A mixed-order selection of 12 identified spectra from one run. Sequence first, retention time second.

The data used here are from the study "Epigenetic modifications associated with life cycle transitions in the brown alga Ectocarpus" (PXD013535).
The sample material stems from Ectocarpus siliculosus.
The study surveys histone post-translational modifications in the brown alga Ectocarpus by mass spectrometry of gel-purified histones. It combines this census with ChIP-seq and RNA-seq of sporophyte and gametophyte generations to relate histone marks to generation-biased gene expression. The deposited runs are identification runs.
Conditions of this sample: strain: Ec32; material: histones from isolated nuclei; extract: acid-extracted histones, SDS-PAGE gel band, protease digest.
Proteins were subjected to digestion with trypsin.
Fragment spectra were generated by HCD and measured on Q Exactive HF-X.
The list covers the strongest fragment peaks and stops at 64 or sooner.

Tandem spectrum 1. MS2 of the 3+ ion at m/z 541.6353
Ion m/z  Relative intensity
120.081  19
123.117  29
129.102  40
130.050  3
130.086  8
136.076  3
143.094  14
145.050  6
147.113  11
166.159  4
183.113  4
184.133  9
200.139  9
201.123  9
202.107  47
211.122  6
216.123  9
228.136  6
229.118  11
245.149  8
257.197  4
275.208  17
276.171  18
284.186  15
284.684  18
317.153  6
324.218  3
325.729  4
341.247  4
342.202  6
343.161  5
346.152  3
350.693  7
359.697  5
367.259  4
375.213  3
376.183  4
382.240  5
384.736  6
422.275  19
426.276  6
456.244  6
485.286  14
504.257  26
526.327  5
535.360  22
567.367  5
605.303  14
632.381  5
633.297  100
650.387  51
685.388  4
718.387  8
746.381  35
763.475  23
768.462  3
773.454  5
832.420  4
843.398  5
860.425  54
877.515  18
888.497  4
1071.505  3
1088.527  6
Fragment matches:
147.113	y1 +K
275.208	y2 +K
422.275	y3 +F
535.360	y4 +L
650.387	y5 +D
763.475	y6 +I
382.240	y6++
877.515	y7 +N
375.213	b3 +ARF
504.257	b4 +E
633.297	b5 +E
317.153	b5++
746.381	b6 +L
860.425	b7 +N
1088.527	b9 +ID
129.102	y1-H2O
130.086	y1-NH3
257.197	y2-H2O
632.381	y5-H2O
211.122	b2-NH3
843.398	b7-NH3
1071.505	b9-NH3
605.303	a5
718.387	a6
200.139	internal LN-CO
201.123	internal ID-CO
228.136	internal LN
229.118	internal ID
276.171	internal FK
342.202	internal IDL
343.161	internal NID
456.244	internal LNID
120.081	imm. F
Suggested sequence: ARFEELNIDLFKK 99%
Recorded at 60.4 min

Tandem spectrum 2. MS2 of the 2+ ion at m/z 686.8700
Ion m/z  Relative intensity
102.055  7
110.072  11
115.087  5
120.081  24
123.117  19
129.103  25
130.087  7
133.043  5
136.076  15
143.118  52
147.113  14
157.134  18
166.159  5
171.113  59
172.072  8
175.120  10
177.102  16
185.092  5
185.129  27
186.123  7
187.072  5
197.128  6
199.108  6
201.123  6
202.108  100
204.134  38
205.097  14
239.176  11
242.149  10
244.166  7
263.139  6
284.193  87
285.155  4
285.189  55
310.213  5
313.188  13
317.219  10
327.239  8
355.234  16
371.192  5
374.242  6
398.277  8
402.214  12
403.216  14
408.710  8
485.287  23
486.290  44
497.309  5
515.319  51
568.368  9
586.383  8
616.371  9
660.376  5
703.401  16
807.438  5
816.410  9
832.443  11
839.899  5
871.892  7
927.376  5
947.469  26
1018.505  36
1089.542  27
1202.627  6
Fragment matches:
147.113	y1 +K
204.134	y2 +G
317.219	y3 +I
515.319	y5 +PT
616.371	y6 +T
703.401	y7 +S
832.443	y8 +E
947.469	y9 +D
1018.505	y10 +A
1089.542	y11 +A
1202.627	y12 +L
171.113	b2 +GI
355.234	b4 +LA
129.103	y1-H2O
130.087	y1-NH3
186.123	y2-H2O
497.309	y5-H2O
143.118	a2
327.239	a4
157.134	internal LA-CO
185.129	internal LA
187.072	internal AD
199.108	internal TP
371.192	internal LAAD
102.055	imm. E
Suggested sequence: GILAADESTPTIGK 99%
Recorded at 53.2 min

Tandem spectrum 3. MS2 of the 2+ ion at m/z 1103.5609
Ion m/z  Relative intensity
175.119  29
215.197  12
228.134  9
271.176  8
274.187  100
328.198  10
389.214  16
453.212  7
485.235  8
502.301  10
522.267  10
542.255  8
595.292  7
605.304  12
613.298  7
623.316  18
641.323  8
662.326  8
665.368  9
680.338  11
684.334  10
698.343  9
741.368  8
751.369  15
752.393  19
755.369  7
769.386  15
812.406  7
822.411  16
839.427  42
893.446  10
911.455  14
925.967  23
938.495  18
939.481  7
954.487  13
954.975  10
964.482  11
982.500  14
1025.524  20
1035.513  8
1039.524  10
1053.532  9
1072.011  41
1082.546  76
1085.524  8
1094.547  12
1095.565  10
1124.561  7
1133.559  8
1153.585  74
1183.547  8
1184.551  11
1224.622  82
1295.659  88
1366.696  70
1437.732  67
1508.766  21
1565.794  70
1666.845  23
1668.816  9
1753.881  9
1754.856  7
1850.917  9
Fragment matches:
175.119	y1 +R
274.187	y2 +V
389.214	y3 +D
502.301	y4 +L
665.368	y5 +Y
752.393	y6 +S
839.427	y7 +S
938.495	y8 +V
1025.524	y9 +S
1082.546	y10 +G
1153.585	y11 +A
1224.622	y12 +A
1295.659	y13 +A
1366.696	y14 +A
1437.732	y15 +A
1508.766	y16 +A
1565.794	y17 +G
1666.845	y18 +T
1753.881	y19 +S
1850.917	y20 +P
925.967	y20++
954.487	y21++ +G
228.134	b3 +LGG
641.323	b8
698.343	b9 +G
769.386	b10 +A
911.455	b12 +AA
982.500	b13 +A
1053.532	b14 +A
1124.561	b15 +A
522.267	b7-H2O
623.316	b8-H2O
680.338	b9-H2O
751.369	b10-H2O
822.411	b11-H2O
893.446	b12-H2O
964.482	b13-H2O
1035.513	b14-H2O
1094.547	parent-H2O++
485.235	internal PSTGAA
Suggested sequence: LGGAGPSTGAAAAAAGSVSSYLDVR 99%
Recorded at 73.0 min

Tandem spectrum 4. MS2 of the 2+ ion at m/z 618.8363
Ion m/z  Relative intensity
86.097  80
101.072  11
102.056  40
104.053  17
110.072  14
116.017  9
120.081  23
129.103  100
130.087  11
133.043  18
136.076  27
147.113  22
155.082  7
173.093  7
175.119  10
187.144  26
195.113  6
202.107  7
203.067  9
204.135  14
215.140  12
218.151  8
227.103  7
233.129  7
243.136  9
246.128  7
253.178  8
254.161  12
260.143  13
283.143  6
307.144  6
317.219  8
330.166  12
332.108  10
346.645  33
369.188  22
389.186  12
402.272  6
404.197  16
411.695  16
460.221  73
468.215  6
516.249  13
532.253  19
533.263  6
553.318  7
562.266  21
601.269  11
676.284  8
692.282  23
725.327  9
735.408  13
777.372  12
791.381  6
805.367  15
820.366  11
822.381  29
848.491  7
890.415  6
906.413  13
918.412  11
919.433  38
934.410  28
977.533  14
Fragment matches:
147.113	y1 +K
204.135	y2 +G
317.219	y3 +L
735.408	y7
848.491	y8 +I
977.533	y9 +E
553.318	y10++ +K
260.143	b2 +MK
389.186	b3 +E
129.103	y1-H2O
130.087	y1-NH3
86.097	imm. L/I
102.056	imm. E
104.053	imm. M
120.081	imm. F
Suggested sequence: MKEIAEAFLGK 99%
Recorded at 52.6 min

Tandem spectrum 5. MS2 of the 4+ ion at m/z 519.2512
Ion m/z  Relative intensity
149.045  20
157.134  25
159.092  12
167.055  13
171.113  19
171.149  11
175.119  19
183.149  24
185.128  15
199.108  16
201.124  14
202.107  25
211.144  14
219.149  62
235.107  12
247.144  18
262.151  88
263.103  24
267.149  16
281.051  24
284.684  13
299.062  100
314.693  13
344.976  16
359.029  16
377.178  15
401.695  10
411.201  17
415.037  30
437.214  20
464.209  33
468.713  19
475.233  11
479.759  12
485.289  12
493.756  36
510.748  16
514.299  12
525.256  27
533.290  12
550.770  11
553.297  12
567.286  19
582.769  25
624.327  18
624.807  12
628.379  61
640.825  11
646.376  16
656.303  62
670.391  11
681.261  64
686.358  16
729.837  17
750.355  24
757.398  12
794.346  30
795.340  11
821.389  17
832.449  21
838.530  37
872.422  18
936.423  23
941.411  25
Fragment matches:
175.119	y1 +R
262.151	y2 +S
377.178	y3 +D
464.209	y4 +S
681.261	y6 +GC[Carbamidomethyl]
794.346	y7 +I
941.411	y8 +F
185.128	b2 +LA
493.756	b9++
567.286	b10++ +F
640.825	b11++ +F
936.423	y16-H2O++
157.134	a2
Suggested sequence: LASIHTPEHFFIGC[Carbamidomethyl]SDSR 99%
Recorded at 53.2 min

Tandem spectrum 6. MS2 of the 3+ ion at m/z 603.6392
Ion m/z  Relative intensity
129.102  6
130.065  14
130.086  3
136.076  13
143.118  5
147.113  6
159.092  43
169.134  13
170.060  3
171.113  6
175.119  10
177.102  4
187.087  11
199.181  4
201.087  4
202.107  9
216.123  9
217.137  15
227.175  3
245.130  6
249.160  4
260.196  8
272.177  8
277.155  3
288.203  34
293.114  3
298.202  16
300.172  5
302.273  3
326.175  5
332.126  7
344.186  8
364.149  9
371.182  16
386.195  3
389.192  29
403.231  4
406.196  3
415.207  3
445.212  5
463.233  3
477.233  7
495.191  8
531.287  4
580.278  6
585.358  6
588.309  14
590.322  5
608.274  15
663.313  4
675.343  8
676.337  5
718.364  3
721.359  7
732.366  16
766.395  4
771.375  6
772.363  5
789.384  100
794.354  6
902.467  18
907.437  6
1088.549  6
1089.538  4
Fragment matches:
175.119	y1 +R
288.203	y2 +L
403.231	y3 +D
531.287	y4 +Q
588.309	y5 +G
675.343	y6 +S
732.366	y7 +G
789.384	y8 +G
902.467	y9 +I
1088.549	y10 +W
245.130	b2 +IM
445.212	b4 +AE
608.274	b5 +Y
721.359	b6 +I
907.437	b7 +W
771.375	y8-H2O
772.363	y8-NH3
386.195	y8-H2O++
217.137	a2
580.278	a5
143.118	internal IG-CO
171.113	internal IG
201.087	internal AE
249.160	internal YI-CO
272.177	internal IW-CO
277.155	internal YI
293.114	internal EY
300.172	internal IW
332.126	internal MAE
364.149	internal AEY
406.196	internal EYI
463.233	internal YIW
477.233	internal AEYI
495.191	internal MAEY
136.076	imm. Y
159.092	imm. W
Suggested sequence: IMAEYIWIGGSGQDLR 99%
Recorded at 79.7 min

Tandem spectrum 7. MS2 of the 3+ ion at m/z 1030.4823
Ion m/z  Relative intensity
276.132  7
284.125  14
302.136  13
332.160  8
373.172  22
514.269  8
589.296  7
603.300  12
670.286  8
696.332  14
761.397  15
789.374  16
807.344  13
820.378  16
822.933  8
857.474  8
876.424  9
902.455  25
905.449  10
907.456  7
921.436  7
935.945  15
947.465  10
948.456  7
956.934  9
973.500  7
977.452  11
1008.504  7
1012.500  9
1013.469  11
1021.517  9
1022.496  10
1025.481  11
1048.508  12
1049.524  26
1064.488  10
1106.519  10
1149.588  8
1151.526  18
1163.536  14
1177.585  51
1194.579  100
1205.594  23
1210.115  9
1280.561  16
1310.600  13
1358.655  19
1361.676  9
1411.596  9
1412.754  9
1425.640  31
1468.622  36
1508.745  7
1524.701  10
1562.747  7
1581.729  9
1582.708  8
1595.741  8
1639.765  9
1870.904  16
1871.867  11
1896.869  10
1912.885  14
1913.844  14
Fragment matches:
670.286	y5
807.344	y6 +H
977.452	y8 +GI
1064.488	y9 +S
1151.526	y10 +S
1280.561	y11 +E
1411.596	y12 +M
1468.622	y13 +G
1581.729	y14 +I
1912.885	y17 +PSF
956.934	y17++
789.374	b6
902.455	b7 +L
1049.524	b8 +F
1177.585	b9 +Q
589.296	b9++
1361.676	b11 +PS
1508.745	b12 +F
905.449	b15++ +IGM
1013.469	b17++ +ES
1149.588	a9
332.160	internal PSF
Suggested sequence: FRC[Carbamidomethyl]PEVLFQPSFIGMESSGIHDC[Carbamidomethyl]TFK 99%
Recorded at 77.0 min

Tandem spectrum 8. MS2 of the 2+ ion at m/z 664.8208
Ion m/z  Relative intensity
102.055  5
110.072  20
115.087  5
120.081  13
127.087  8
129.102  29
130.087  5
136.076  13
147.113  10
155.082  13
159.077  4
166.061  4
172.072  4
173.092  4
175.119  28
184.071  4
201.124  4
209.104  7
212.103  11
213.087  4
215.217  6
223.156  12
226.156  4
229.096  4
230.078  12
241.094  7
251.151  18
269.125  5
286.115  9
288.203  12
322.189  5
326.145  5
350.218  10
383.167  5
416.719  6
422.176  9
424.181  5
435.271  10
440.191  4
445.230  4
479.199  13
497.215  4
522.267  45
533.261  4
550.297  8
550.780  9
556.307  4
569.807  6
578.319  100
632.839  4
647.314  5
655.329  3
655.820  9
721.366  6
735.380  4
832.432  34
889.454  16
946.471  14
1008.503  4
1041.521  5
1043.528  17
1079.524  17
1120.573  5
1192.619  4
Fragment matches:
175.119	y1 +R
288.203	y2 +I
435.271	y3 +F
550.297	y4 +D
735.380	y6 +GQ
832.432	y7 +P
416.719	y7++
889.454	y8 +G
445.230	y8++
946.471	y9 +G
1043.528	y10 +P
522.267	y10++
550.780	y11++ +G
172.072	b3 +GGG
229.096	b4 +G
286.115	b5 +G
383.167	b6 +P
440.191	b7 +G
497.215	b8 +G
422.176	b7-H2O
479.199	b8-H2O
655.820	parent-H2O++
127.087	internal GP-CO
155.082	internal GP
212.103	internal GGP
269.125	internal GGGP
120.081	imm. F
Suggested sequence: GGGGGPGGPGQDFIR 99%
Recorded at 43.3 min

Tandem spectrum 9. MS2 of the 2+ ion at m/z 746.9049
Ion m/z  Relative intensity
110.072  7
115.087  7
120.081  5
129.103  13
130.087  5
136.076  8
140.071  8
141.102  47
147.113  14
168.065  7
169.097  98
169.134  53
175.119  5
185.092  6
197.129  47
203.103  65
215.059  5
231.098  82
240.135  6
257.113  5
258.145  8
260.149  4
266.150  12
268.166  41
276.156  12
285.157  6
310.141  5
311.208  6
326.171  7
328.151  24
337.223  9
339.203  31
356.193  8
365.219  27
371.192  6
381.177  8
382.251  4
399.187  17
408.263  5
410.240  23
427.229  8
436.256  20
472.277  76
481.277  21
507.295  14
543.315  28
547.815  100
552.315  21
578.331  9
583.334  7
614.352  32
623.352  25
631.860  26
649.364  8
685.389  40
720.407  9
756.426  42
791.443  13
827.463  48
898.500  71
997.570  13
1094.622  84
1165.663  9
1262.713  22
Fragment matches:
147.113	y1 +K
276.156	y2 +E
472.277	y4 +PV
543.315	y5 +A
614.352	y6 +A
685.389	y7 +A
756.426	y8 +A
827.463	y9 +A
898.500	y10 +A
997.570	y11 +V
1094.622	y12 +P
547.815	y12++
1165.663	y13 +A
583.334	y13++
1262.713	y14 +P
631.860	y14++
231.098	b2 +TE
328.151	b3 +P
399.187	b4 +A
129.103	y1-H2O
130.087	y1-NH3
258.145	y2-H2O
623.352	y14-NH3++
310.141	b3-H2O
381.177	b4-H2O
203.103	a2
371.192	a4
141.102	internal PA-CO
169.097	internal PA
169.134	internal PV-CO
197.129	internal PV
240.135	internal AAP
266.150	internal PAP
268.166	internal APV
285.157	internal AAAA
326.171	internal PVE
339.203	internal APVA
365.219	internal PAPV
410.240	internal PVAAA
436.256	internal PAPVA
481.277	internal PVAAAA
507.295	internal PAPVAA
Suggested sequence: TEPAPVAAAAAAPVEK 99%
Recorded at 46.5 min

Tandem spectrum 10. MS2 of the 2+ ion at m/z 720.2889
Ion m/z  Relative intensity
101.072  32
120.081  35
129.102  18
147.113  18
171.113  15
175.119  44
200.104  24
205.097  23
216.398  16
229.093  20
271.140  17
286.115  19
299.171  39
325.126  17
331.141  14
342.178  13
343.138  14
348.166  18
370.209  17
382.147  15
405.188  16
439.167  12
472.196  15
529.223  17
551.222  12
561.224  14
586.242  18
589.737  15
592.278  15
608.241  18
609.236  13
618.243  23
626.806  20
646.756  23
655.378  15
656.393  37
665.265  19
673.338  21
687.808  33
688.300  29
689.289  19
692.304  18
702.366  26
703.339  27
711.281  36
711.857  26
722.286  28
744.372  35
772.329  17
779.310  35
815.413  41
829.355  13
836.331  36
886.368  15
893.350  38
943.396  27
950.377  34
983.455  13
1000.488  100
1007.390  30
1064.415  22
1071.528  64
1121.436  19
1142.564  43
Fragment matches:
175.119	y1 +R
551.222	y5
608.241	y6 +G
665.265	y7 +G
722.286	y8 +G
779.310	y9 +G
836.331	y10 +G
893.350	y11 +G
950.377	y12 +G
1007.390	y13 +G
1064.415	y14 +G
1121.436	y15 +G
561.224	y15++
589.737	y16++ +G
618.243	y17++ +G
646.756	y18++ +G
205.097	b2 +FG
772.329	y10-CH4SO
829.355	y11-CH4SO
886.368	y12-CH4SO
943.396	y13-CH4SO
609.236	y17-H2O++
472.196	b7-H2O
529.223	b8-H2O
586.242	b9-H2O
711.281	parent-H2O++
229.093	internal GGGG
120.081	imm. F
Suggested sequence: FGGGGGGGGGGGGGGGM[Oxidation]DR 99%
Likely also present: VAQAAGQAAQQNQR (2+), giving b2 171.113, b3 299.171, b4 370.209, y5 673.338, y6 744.372, y7 815.413, y9 1000.488, y10 1071.528, y11 1142.564
Recorded at 19.6 min

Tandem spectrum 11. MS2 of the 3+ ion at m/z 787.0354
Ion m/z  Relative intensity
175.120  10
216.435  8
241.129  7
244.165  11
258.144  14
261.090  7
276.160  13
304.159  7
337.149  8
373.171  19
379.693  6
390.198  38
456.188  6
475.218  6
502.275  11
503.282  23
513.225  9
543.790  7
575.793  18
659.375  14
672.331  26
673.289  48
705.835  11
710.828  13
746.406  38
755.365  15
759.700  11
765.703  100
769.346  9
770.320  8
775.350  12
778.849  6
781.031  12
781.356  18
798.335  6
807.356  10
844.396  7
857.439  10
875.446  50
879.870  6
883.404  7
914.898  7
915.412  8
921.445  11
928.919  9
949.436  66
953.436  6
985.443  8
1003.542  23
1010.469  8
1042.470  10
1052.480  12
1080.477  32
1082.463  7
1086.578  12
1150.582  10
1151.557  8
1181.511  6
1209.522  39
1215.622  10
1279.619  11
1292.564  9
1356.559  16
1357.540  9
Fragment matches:
390.198	y3 +NEK
503.282	y4 +I
659.375	y6 +GV
746.406	y7 +S
875.446	y8 +E
1003.542	y9 +K
502.275	y9++
1150.582	y10 +M[Oxidation]
575.793	y10++
1279.619	y11 +E
705.835	y12++ +M
673.289	b6
337.149	b6++
949.436	b8 +LY
475.218	b8++
1080.477	b9 +M
1209.522	b10 +E
1356.559	b11 +M[Oxidation]
807.356	b13++ +KE
928.919	b16++ +SGV
985.443	b17++ +I
1042.470	b18++ +N
258.144	y2-H2O
373.171	y3-NH3
857.439	y8-H2O
1086.578	y10-CH4SO
543.790	y10-CH4SO++
1215.622	y11-CH4SO
778.849	y13-NH3++
241.129	b2-NH3
769.346	b7-NH3
1292.564	b11-CH4SO
921.445	a8
1052.480	a9
765.703	parent-CH4SO+++
781.031	parent-H2O+++
781.356	parent-NH3+++
261.090	internal ME
Suggested sequence: TREGNDLYMEM[Oxidation]KESGVINEK 99%
Recorded at 37.7 min

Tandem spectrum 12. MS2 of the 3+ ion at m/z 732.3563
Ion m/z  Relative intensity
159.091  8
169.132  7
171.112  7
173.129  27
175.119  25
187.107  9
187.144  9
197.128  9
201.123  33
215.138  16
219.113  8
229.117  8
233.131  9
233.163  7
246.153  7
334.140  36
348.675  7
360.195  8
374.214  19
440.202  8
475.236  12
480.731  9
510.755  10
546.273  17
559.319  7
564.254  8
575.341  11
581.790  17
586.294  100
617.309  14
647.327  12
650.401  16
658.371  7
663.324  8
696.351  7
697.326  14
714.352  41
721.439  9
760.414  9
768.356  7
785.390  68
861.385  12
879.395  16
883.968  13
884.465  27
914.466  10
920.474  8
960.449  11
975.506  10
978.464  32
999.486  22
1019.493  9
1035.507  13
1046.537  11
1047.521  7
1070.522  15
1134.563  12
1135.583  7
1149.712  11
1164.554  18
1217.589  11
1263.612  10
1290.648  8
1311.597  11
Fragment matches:
175.119	y1 +R
246.153	y2 +A
374.214	y3 +Q
586.294	y5 +PD
714.352	y6 +Q
785.390	y7 +A
884.465	y8 +V
999.486	y9 +D
1070.522	y10 +A
1217.589	y11 +F
360.195	b3 +M[Oxidation]LV
564.254	b5 +GM[Oxidation]
663.324	b6 +V
879.395	b8 +DT
978.464	b9 +V
1311.597	b12 +FAD
697.326	y6-NH3
348.675	y6-H2O++
768.356	y7-NH3
197.128	b2-CH4SO
861.385	b8-H2O
914.466	b9-CH4SO
960.449	b9-H2O
233.131	a2
171.112	internal VA
173.129	internal TV-CO
201.123	internal TV
219.113	internal FA
334.140	internal FAD
Suggested sequence: M[Oxidation]LVGM[Oxidation]VDTVFADVAQPDQAR 99%
Recorded at 76.2 min